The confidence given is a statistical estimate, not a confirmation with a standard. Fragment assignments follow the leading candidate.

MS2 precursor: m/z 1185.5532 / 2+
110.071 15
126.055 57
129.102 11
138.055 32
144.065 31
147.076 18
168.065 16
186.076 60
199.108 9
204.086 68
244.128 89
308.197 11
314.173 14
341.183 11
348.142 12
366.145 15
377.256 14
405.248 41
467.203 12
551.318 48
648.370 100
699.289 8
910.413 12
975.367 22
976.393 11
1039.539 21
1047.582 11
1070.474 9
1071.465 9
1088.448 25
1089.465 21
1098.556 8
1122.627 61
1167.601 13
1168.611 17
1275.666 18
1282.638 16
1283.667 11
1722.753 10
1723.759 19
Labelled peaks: [(147.076, "y1 +Q"), (244.128, "y2 +P"), (551.318, "y5 +PPL"), (648.370, "y6 +P"), (1098.556, "y10"), (1282.638, "y12 +PS"), (467.203, "b4"), (975.367, "b8"), (348.142, "b3-H2O"), (699.289, "b6-H2O"), (308.197, "internal-PPL"), (405.248, "internal-PPPL"), (110.071, "Imm-H")]
Proposed sequence: NNHTSYEELPSPHSEPPPLPQ [probable, 90%]
Modified residues: none
Theoretical neutral mass: 2369.0924 Da
Mass error: -0.2 ppm
Matched intensity: 40%
Backbone bonds with an ion: 8 of 20
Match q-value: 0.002
From protein: LOW QUALITY PROTEIN: spectrin beta chain, non-erythrocytic 1-like (LOC103510935, A0A3Q0IWI8)
Location: 3761-3781
Neutral mass: 2369.092 Da
Residues the ladder does not order: N1-T4, S5-E8, P10-S11, P12-E15, P17-L19

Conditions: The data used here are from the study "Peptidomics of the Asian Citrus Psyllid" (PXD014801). organism=Diaphorina citri. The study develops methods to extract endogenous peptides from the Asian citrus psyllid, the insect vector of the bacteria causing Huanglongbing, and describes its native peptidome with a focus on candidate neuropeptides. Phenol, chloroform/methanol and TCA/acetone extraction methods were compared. Proteolytic digestion was not part of the sample preparation. Measured on Orbitrap Fusion Lumos.